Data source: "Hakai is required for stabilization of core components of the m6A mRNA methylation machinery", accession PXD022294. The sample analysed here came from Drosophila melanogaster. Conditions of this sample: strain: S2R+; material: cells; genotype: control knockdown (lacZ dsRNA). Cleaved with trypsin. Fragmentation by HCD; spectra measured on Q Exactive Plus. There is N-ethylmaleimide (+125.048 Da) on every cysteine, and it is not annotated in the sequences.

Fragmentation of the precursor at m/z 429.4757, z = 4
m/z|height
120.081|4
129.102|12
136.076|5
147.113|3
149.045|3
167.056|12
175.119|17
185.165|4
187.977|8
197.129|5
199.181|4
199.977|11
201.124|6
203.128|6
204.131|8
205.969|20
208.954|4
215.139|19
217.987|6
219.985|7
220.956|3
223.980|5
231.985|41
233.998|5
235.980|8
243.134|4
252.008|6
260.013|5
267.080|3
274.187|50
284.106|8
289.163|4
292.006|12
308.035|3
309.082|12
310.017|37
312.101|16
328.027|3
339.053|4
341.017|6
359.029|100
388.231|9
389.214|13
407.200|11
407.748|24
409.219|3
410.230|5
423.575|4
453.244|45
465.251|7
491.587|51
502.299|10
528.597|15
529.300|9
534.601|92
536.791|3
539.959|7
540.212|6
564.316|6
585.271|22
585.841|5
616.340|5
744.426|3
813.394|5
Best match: LEDEREEARLEAVR
Confidence in the match: strong
Formula: C70H119N23O27; Error: +5.3 ppm; Bond coverage: 8 of 13; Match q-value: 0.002; Neutral mass: 1713.874 Da; Residues the ladder does not order: A8-A12
Labelled peaks: [(175.12, "y1"), (215.14, "a2"), (243.13, "b2"), (274.19, "y2"), (407.75, "y7 2+"), (410.23, "y10 3+"), (453.24, "y11 3+"), (491.59, "y12 3+"), (534.60, "y13 3+"), (536.79, "y9 2+")]